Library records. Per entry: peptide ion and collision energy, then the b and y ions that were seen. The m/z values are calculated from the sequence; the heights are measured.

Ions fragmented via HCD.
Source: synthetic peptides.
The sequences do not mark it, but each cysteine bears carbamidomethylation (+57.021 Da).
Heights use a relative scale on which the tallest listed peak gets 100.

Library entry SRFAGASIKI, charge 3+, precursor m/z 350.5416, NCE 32
x 132.102, i 3, assignment y1
x 230.660, i 3, assignment y4++
x 244.140, i 67, assignment b2
x 260.197, i 90, assignment y2
x 373.281, i 11, assignment y3
x 391.209, i 52, assignment b3
x 460.313, i 23, assignment y4
x 462.246, i 19, assignment b4
x 519.267, i 100, assignment b5
x 531.350, i 4, assignment y5
x 588.372, i 5, assignment y6
x 590.305, i 12, assignment b6
x 677.337, i 3, assignment b7

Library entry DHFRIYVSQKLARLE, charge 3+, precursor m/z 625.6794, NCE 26
x 148.060, i 21, assignment y1
x 253.093, i 28, assignment b2
x 261.145, i 5, assignment y2
x 335.177, i 3, assignment b5++
x 365.235, i 23, assignment y6++
x 400.162, i 5, assignment b3
x 416.709, i 28, assignment b6++
x 429.264, i 5, assignment y7++
x 466.243, i 33, assignment b7++
x 472.780, i 36, assignment y8++
x 488.283, i 38, assignment y4
x 509.759, i 23, assignment b8++
x 522.314, i 5, assignment y9++
x 556.263, i 5, assignment b4
x 573.788, i 21, assignment b9++
x 601.367, i 100, assignment y5
x 603.846, i 3, assignment y10++
x 637.836, i 46, assignment b10++
x 669.347, i 5, assignment b5
x 694.378, i 21, assignment b11++
x 729.462, i 33, assignment y6
x 729.896, i 8, assignment b12++
x 738.438, i 5, assignment y12++
x 811.972, i 23, assignment y13++
x 832.410, i 10, assignment b6
x 857.520, i 8, assignment y7
x 864.489, i 3, assignment b14++
x 931.478, i 18, assignment b7
x 944.552, i 15, assignment y8
x 1018.510, i 8, assignment b8
x 1043.621, i 3, assignment y9
x 1146.569, i 13, assignment b9

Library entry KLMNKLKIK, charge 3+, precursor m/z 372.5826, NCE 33
x 147.113, i 100, assignment y1
x 242.186, i 36, assignment b2
x 260.197, i 36, assignment y2
x 372.261, i 14, assignment y6++
x 373.227, i 5, assignment b3
x 388.292, i 36, assignment y3
x 428.775, i 5, assignment b7++
x 437.781, i 18, assignment y7++
x 487.270, i 23, assignment b4
x 494.323, i 14, assignment y8++
x 501.376, i 32, assignment y4
x 615.365, i 5, assignment b5
x 629.471, i 14, assignment y5
x 728.449, i 9, assignment b6
x 743.514, i 23, assignment y6
x 874.554, i 9, assignment y7

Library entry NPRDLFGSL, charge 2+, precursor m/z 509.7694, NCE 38
x 132.102, i 100, assignment y1
x 212.103, i 3, assignment b2
x 219.134, i 64, assignment y2
x 242.119, i 8, assignment b4++
x 276.155, i 8, assignment y3
x 298.661, i 4, assignment b5++
x 368.204, i 12, assignment b3
x 483.231, i 67, assignment b4
x 596.315, i 76, assignment b5
x 743.383, i 44, assignment b6
x 800.405, i 80, assignment b7
x 807.436, i 6, assignment y7
x 887.437, i 24, assignment b8
x 904.489, i 5, assignment y8

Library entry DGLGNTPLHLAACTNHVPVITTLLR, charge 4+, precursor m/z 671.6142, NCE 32
x 173.056, i 7, assignment b2
x 175.119, i 4, assignment y1
x 286.140, i 8, assignment b3
x 288.203, i 1, assignment y2
x 343.161, i 2, assignment b4
x 401.287, i 2, assignment y3
x 456.797, i 6, assignment y8++
x 502.335, i 2, assignment y4
x 558.267, i 9, assignment b16+++
x 603.382, i 7, assignment y5
x 639.356, i 2, assignment y17+++
x 709.402, i 3, assignment y19+++
x 716.466, i 7, assignment y6
x 743.084, i 2, assignment y20+++
x 797.940, i 3, assignment y14++
x 800.106, i 13, assignment y22+++
x 815.535, i 2, assignment y7
x 833.459, i 6, assignment y15++
x 836.897, i 2, assignment b16++
x 890.001, i 5, assignment y16++
x 912.588, i 100, assignment y8
x 958.530, i 4, assignment y17++
x 984.491, i 1, assignment b19++
x 1011.656, i 6, assignment y9
x 1063.599, i 5, assignment y19++
x 1148.715, i 1, assignment y10

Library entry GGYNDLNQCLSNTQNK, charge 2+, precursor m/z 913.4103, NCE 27
x 147.113, i 8, assignment y1
x 261.156, i 32, assignment y2
x 278.114, i 20, assignment b3
x 389.214, i 14, assignment y3
x 392.156, i 11, assignment b4
x 490.262, i 34, assignment y4
x 507.183, i 21, assignment b5
x 546.759, i 2, assignment y9++
x 603.780, i 2, assignment y10++
x 604.305, i 32, assignment y5
x 620.267, i 21, assignment b6
x 660.322, i 3, assignment y11++
x 691.337, i 81, assignment y6
x 734.310, i 7, assignment b7
x 774.857, i 7, assignment y13++
x 804.421, i 36, assignment y7
x 856.389, i 3, assignment y14++
x 862.369, i 11, assignment b8
x 964.452, i 77, assignment y8
x 1022.400, i 4, assignment b9
x 1092.510, i 45, assignment y9
x 1135.484, i 7, assignment b10
x 1206.553, i 100, assignment y10
x 1222.516, i 3, assignment b11
x 1319.637, i 29, assignment y11
x 1336.559, i 2, assignment b12
x 1434.664, i 25, assignment y12
x 1437.606, i 3, assignment b13
x 1548.707, i 6, assignment y13

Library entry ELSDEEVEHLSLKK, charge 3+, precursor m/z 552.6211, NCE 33
x 147.113, i 27, assignment y1
x 243.134, i 11, assignment b2
x 275.208, i 12, assignment y2
x 363.237, i 7, assignment y6++
x 388.292, i 5, assignment y3
x 427.758, i 7, assignment y7++
x 475.324, i 19, assignment y4
x 477.293, i 20, assignment y8++
x 541.814, i 26, assignment y9++
x 588.408, i 12, assignment y5
x 606.335, i 48, assignment y10++
x 663.849, i 40, assignment y11++
x 707.365, i 100, assignment y12++
x 725.467, i 18, assignment y6
x 763.907, i 4, assignment y13++
x 854.509, i 24, assignment y7
x 953.578, i 13, assignment y8
x 1082.620, i 4, assignment y9
x 1211.663, i 2, assignment y10

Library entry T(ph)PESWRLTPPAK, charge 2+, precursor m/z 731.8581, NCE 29
x 147.113, i 11, assignment y1
x 315.203, i 8, assignment y3
x 412.255, i 73, assignment y4
x 513.303, i 2, assignment y5
x 528.303, i 10, assignment y9++
x 592.825, i 10, assignment y10++
x 641.351, i 100, assignment y11++
x 968.568, i 3, assignment y8
x 1051.461, i 4, assignment b8
x 1055.600, i 20, assignment y9
x 1184.642, i 4, assignment y10
x 1281.695, i 6, assignment y11

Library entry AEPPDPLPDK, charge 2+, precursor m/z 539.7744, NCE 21
x 201.087, i 6, assignment b2
x 439.735, i 100, assignment y8++
x 569.329, i 1, assignment y5
x 781.409, i 2, assignment y7
x 878.462, i 12, assignment y8